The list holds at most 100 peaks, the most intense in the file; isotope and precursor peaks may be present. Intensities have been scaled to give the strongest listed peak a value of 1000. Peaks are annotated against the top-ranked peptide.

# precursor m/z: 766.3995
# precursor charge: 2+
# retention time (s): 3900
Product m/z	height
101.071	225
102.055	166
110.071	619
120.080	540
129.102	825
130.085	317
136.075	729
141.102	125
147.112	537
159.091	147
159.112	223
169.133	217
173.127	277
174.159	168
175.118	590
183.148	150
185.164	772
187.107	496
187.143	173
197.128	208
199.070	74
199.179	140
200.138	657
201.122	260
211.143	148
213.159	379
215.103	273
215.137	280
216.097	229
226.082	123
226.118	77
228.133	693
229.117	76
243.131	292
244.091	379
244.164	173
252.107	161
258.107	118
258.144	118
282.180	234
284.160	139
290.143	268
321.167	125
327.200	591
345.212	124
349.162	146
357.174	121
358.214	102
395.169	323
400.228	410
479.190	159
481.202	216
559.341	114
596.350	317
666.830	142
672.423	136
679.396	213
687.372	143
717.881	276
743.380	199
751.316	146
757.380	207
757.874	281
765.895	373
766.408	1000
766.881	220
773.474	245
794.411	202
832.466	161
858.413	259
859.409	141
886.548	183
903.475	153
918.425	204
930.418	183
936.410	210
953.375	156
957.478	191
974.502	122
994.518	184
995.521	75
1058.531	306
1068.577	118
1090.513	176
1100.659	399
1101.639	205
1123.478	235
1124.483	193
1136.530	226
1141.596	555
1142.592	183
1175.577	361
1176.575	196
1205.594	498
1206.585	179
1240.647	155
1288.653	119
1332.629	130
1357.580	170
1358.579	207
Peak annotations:
ion	m/z
y1 +R	175.118
y4 +PGA	400.228
y6 +PV	596.350
y7 +M(+15.99)	743.380
y8 +D	858.413
y9 +V	957.478
y10 +T	1058.531
y11 +F	1205.594
b2 +NL	228.133
b3 +V	327.200
y8-CH4SO	794.411
y11-CH4SO	1141.596
b8-H2O	918.425
a2	200.138
int PGA	226.118
Imm-F	120.080
y11-CH4SO M+1	1142.592
Peptide matches:
#1 NLVFTVDM(+15.99)PVPGAR	secure
Calculated mass: 1530.7864 Da
Mass error: -1.3 ppm
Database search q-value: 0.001
Species: Vibrio cholerae
Measured neutral mass: 1530.784 Da
Stretches of unproven order: N1-L2, P9-V10, P11-A13

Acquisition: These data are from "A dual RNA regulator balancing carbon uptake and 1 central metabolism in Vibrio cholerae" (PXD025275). The sample under study is from Vibrio cholerae O1 biovar El Tor str. N16961. Recorded for this sample: material: cell lysate immunoprecipitate; genotype: wild type with SPA-tagged vcdP over-expression plasmid; treatment: anti-FLAG pull-down; medium: LB; time: mid-log phase. The enzyme used for digestion was trypsin. Acquisition: HCD on Q Exactive Plus.